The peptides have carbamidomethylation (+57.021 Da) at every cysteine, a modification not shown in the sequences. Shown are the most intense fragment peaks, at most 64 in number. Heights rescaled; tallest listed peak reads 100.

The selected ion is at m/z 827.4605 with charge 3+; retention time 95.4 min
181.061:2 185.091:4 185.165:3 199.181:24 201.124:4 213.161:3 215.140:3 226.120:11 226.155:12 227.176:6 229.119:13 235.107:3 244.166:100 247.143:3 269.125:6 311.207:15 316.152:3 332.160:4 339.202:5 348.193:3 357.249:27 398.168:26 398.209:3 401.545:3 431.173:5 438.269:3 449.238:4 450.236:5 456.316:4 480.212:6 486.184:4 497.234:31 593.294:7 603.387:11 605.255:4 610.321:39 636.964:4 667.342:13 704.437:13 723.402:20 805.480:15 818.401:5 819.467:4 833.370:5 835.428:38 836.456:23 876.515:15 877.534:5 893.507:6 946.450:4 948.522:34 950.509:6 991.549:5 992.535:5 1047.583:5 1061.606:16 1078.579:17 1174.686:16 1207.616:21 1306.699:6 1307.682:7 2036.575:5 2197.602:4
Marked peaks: 185.165 internal VI-CO; 199.181 a2+; 201.124 internal EV-CO; 213.161 internal VI; 226.120 internal GPA; 226.155 y2-H2O+; 227.176 b2+; 229.119 internal EV; 244.166 y2+; 247.143 internal FV; 269.125 internal PGN; 316.152 internal VES; 339.202 internal IGPA; 348.193 internal TFV; 357.249 y3+; 398.168 internal PGNE; 431.173 internal VESD; 449.238 internal TTFV; 456.316 y4+; 497.234 internal PGNEV; 603.387 y5+; 610.321 internal PGNEVI; 704.437 y6+; 723.402 b7+; 805.480 y7+; 819.467 b8-NH3+; 876.515 y8+; 877.534 y8+ 13C; 893.507 b9+; 991.549 y9+; 1061.606 b11+; 1078.579 y10+; 1174.686 b12+; 1207.616 y11+; 1306.699 y12+; 1307.682 y12+ 13C
Candidate peptides: {"LLPGNEVIGPAIVESDATTFVIPK": 0.99}
Error: +0.9 ppm
Intensity explained: 70%
Backbone bonds with an ion: 15 of 23
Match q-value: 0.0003
Neutral mass: 2479.360 Da
Order taken from the database: P3-V7, I8-G9, P10-A11, P23-K24

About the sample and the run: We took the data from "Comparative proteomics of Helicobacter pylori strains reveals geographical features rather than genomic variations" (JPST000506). Sample conditions: organism: Helicobacter pylori. Digest: trypsin.